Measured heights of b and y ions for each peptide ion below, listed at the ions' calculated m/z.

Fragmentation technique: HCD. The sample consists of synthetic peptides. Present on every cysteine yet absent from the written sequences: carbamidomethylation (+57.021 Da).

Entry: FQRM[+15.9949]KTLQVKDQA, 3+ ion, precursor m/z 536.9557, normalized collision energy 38
216.6213	4	b3++
218.1135	27	y2
276.1343	39	b2
333.1405	45	y3
354.1865	33	b5++
404.7104	72	b6++
432.2354	59	b3
461.2354	100	y4
515.7982	7	y9++
525.2817	53	b8++
560.3038	89	y5
574.8159	66	b9++
579.2708	18	b4
638.8633	14	b10++
667.3665	7	y11++
688.3624	27	y6
696.3768	18	b11++
707.3657	40	b5
801.4465	15	y7
808.4134	9	b6
1049.5560	8	b8

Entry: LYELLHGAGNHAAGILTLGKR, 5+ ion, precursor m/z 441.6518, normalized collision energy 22
175.1190	12	y1
180.6213	7	y3++
237.1634	18	y4++
277.1547	64	b2
287.6872	20	y5++
303.2139	5	y2
344.2292	6	y6++
360.2354	74	y3
379.5681	10	y11+++
385.2158	6	b6++
400.7713	4	y7++
402.5403	18	b11+++
406.1973	22	b3
426.2193	14	b12+++
429.2820	20	y8++
436.5896	4	y13+++
460.2686	5	y14+++
464.8005	100	y9++
473.3195	49	y4
479.2758	98	y15+++
500.3191	45	y10++
506.6002	5	b15+++
519.2813	99	b4
524.9621	88	y16+++
562.6568	33	y17+++
574.3671	45	y5
600.3515	48	y18+++
603.3067	8	b11++
643.3657	12	y19+++
687.4512	11	y6
702.8546	26	b14++
718.4100	11	y15++
759.3966	32	b15++

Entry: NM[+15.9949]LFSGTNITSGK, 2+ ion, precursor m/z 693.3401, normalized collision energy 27
147.1128	2	y1
204.1343	5	y2
262.0856	100	b2
291.1663	12	y3
375.1697	48	b3
392.2140	20	y4
505.2980	3	y5
506.2589	1	y10++
522.2381	11	b4
562.8010	1	y11++
609.2701	3	b5
619.3409	5	y6
636.3187	3	y12++
720.3887	6	y7
767.3392	1	b7
777.4101	26	y8
864.4421	65	y9
881.3822	1	b8
994.4662	4	b9
1011.5106	64	y10
1095.5139	1	b10
1124.5946	66	y11

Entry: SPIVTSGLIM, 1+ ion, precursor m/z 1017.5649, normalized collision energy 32
185.0921	22	b2
263.1424	11	y2
298.1761	100	b3
397.2445	61	b4
498.2922	28	b5
585.3243	5	b6
621.3276	2	y6
642.3457	30	b7
720.3961	1	y7
755.4298	34	b8
868.5139	5	b9